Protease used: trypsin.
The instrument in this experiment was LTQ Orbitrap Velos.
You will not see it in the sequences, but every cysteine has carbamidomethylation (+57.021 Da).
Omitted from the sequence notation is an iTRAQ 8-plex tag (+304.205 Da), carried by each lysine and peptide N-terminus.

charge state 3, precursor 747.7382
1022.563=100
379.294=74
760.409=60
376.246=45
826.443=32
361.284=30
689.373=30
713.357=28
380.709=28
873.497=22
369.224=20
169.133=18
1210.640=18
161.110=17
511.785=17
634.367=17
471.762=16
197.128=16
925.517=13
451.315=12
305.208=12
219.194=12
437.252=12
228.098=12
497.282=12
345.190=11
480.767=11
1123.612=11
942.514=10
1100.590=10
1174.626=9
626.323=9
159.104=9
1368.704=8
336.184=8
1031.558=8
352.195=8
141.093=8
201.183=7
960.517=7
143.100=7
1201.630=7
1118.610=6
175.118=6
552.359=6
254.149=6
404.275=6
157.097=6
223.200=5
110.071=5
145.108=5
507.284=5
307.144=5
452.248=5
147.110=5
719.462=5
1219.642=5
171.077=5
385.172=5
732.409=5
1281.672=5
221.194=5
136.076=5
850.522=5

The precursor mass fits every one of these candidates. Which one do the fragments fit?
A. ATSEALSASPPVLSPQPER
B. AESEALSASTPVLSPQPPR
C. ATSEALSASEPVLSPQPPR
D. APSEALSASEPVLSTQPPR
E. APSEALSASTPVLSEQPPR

E, i.e. APSEALSASTPVLSEQPPR.

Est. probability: 0.99
Assignments: int(PV-CO) 169.133 | y1 175.118 | int(PV) 197.128 | y3-NH3 352.195 | y3 369.224 | b1 376.246 | int(PSEA) 385.172 | y4 497.282 | y9++ 511.785 | y5 626.323 | b4 689.373 | y6 713.357 | y14-H2O++ 732.409 | b5 760.409 | y7 826.443 | b6 873.497 | y8 925.517 | b7-H2O 942.514 | b7 960.517 | y9 1022.563 | b8 1031.558 | b9-H2O 1100.590 | b9 1118.610 | y10 1123.612 | b10-H2O 1201.630 | y11 1210.640 | b10 1219.642 | y12 1281.672 | y13 1368.704